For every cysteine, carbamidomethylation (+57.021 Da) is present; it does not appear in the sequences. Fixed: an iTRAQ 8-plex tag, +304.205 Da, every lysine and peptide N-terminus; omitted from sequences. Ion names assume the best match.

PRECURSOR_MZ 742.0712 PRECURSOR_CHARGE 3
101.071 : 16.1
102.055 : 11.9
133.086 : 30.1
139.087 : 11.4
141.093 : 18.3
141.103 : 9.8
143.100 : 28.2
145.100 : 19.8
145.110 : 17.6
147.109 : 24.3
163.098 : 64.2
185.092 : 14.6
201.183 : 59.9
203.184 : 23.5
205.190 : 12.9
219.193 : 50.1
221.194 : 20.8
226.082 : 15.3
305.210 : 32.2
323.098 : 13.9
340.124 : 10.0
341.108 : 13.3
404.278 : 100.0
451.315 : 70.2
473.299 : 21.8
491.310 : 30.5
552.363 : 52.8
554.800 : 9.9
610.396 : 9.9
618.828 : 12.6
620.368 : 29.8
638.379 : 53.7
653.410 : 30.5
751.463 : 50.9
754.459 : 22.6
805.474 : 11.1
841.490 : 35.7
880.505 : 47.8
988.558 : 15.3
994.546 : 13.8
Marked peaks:
y1: 451.315
y2: 552.363
y3: 653.410
y4: 754.459
y5: 841.490
y6: 988.558
b1: 404.278
b2: 491.310
b3: 638.379
b4: 751.463
b5: 880.505
b6: 994.546
b2-18: 473.299
b3-18: 620.368
imm(Q): 101.071
imm(E): 102.055
cleaved tag: 305.210
Top hit: VSFLENNQFSTTTK 0.99
Monoisotopic mass: 2223.1997 Da | Precursor mass error: -3.5 ppm | Share of listed intensity explained: 56% | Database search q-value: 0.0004 | Species: Microcystis aeruginosa | Precursor neutral mass: 2223.192 Da | Residues whose order the peaks leave open: N7-Q8

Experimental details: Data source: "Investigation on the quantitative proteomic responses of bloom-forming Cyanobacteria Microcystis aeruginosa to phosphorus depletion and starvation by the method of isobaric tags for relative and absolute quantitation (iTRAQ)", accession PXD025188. Biological source: Microcystis aeruginosa. The sample: strain: FACHB-905; material: cells; medium: BG-11 with varied phosphorus; time: 7 days; mixed conditions: phosphorus 5.4 mg/L (2 replicates), 0.054 mg/L (3 replicates), 0 mg/L (3 replicates); fraction: SCX fraction 5. Digestion was done with trypsin. Instrument: Q Exactive HF, HCD.